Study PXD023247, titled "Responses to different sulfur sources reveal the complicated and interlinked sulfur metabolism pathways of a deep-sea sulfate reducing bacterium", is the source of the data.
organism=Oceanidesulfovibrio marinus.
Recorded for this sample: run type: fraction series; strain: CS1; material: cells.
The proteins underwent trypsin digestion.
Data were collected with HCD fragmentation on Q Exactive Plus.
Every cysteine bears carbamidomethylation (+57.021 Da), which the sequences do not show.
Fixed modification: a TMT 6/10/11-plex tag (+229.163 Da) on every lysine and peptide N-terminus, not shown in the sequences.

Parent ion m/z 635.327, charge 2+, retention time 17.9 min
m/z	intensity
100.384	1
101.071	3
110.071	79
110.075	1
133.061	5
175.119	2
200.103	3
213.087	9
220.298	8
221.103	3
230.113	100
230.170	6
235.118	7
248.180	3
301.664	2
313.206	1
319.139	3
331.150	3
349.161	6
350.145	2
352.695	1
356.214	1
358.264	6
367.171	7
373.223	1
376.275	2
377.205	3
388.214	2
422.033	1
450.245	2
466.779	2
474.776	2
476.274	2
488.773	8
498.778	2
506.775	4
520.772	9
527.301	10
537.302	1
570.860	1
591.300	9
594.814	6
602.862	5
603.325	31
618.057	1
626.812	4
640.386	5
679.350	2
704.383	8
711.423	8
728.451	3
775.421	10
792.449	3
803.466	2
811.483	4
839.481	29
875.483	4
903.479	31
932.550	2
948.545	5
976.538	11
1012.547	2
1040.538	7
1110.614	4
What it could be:
  M[Oxidation]VDIAQHPN (prob. 99%)
Molecular formula: C51[13C]4H89N14[15N]O17S | Calculated monoisotopic mass: 1268.6386 Da | Matched intensity: 81% | Bond coverage: 8 of 8 | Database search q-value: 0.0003 | From protein: Disulfide reductase (DQK91_21720, A0A6P1ZBR9) | Residues: 199-207 | Neutral mass: 1268.639 Da | Termini: one end was not made by the enzyme | Residues the ladder does not order: none
Assignments: 230.11 = y2, 110.07 = imm H, 603.33 = p-CH4SO++, 903.48 = b6, 839.48 = b6-CH4SO, 976.54 = b7-CH4SO, 527.30 = b3-CH4SO, 775.42 = b5, 213.09 = y2-NH3, 591.30 = b3, 520.77 = b7++, 711.42 = b5-CH4SO, 704.38 = b4, 1040.54 = b7, 367.17 = y3, 235.12 = HP internal, 349.16 = y3-H2O, 230.17 = tag ion, 640.39 = b4-CH4SO, 133.06 = y1, 626.81 = p-NH3++, 875.48 = a6, 101.07 = imm Q, 377.21 = b1, 200.10 = AQ internal, 450.25 = IAQH internal, 679.35 = y6, 1012.55 = a7, 476.27 = b2, 350.15 = y3-NH3